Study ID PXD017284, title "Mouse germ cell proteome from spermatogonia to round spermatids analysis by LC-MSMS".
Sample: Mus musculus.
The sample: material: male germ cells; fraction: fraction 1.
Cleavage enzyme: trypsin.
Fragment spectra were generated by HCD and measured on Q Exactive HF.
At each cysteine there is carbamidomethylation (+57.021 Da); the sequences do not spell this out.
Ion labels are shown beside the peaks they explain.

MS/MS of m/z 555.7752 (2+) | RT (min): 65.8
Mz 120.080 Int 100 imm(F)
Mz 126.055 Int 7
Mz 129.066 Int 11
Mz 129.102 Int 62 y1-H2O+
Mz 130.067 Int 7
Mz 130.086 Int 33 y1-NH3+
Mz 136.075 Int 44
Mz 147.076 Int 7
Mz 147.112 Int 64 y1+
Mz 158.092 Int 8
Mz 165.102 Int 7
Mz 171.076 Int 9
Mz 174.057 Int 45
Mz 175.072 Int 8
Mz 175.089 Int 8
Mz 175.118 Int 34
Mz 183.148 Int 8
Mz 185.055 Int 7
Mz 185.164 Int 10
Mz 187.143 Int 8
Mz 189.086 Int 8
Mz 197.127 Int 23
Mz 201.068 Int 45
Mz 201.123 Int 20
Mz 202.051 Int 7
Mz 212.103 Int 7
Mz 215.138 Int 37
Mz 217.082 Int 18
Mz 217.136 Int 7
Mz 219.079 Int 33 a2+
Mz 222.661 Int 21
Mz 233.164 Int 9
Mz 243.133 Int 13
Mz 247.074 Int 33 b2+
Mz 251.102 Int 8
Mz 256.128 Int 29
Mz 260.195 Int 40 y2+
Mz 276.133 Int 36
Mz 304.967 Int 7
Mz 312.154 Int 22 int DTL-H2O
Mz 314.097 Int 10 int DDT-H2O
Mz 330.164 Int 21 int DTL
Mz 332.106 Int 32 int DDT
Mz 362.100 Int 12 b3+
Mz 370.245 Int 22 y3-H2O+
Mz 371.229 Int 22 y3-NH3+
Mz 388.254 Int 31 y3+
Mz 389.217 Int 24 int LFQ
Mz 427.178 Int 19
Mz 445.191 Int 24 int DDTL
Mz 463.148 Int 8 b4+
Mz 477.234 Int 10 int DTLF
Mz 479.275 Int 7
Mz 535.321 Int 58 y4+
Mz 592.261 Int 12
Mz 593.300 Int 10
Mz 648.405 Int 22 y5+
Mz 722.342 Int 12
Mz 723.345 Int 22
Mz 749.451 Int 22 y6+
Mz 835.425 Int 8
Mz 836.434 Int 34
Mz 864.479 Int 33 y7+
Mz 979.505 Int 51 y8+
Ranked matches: {"MDDTLFQLK": 0.99}
Chemical formula: C49H79N11O16S; Theoretical neutral mass: 1109.5427 Da; Share of listed intensity explained: 55%; Protein: Charged multivesicular body protein 1a (Chmp1a, Q921W0); Position in protein: 1-9; Neutral mass: 1109.536 Da; Order taken from the database: none